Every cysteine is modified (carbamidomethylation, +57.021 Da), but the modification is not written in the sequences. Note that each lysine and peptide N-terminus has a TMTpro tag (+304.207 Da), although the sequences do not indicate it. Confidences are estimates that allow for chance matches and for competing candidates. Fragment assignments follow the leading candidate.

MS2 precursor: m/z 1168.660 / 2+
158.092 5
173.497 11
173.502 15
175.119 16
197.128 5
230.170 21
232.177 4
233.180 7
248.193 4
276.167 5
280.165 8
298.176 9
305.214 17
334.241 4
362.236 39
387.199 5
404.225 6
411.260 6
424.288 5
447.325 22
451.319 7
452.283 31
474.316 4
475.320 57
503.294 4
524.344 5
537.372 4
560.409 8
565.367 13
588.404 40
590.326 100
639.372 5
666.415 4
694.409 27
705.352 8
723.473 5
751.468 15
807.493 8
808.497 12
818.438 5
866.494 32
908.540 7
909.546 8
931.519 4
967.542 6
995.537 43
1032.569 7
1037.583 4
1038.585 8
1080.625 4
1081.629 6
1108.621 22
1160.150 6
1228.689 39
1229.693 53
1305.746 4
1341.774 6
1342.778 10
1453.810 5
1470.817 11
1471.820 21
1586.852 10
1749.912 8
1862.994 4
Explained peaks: y5 = 590.326, b2 = 475.320, y11 13C = 1229.693, b6 = 995.537, b3 = 588.404, y11 = 1228.689, b1 = 362.236, b5 = 866.494, b7 = 1108.621, a2 = 447.325, tag ion = 305.214, y1 = 175.119, b4 = 751.468, y13 = 1470.817, internal PVT = 298.176, a3 = 560.409, y6 = 705.352, internal PVT-H2O = 280.165, y9 = 1032.569, y12 = 1341.774, a6 = 967.542, p-NH3(2+) = 1160.150, y3 = 404.225, internal IPVT = 411.260, a4 = 723.473, y3-NH3 = 387.199, y1-NH3 = 158.092, y2 = 276.167, y7 = 818.438, internal PV = 197.128, internal PVTLI = 524.344, internal PVTLID = 639.372, a7 = 1080.625, a1 = 334.241, y4 = 503.294, y8 = 931.519
Ranked matches:
1. GLLYDEIPVTLIDSVQTR, almost certain
Share of listed intensity explained: 70%
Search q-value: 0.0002
Protein: FERM and PDZ domain-containing protein 4 (Frmpd3, A0A8I5ZZJ0)
Stretches of unproven order: P8-V9

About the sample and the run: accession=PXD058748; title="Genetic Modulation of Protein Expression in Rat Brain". In terms of species, the sample is from Rattus norvegicus. For digestion, trypsin was used. Instrument and fragmentation method: Orbitrap Fusion, HCD.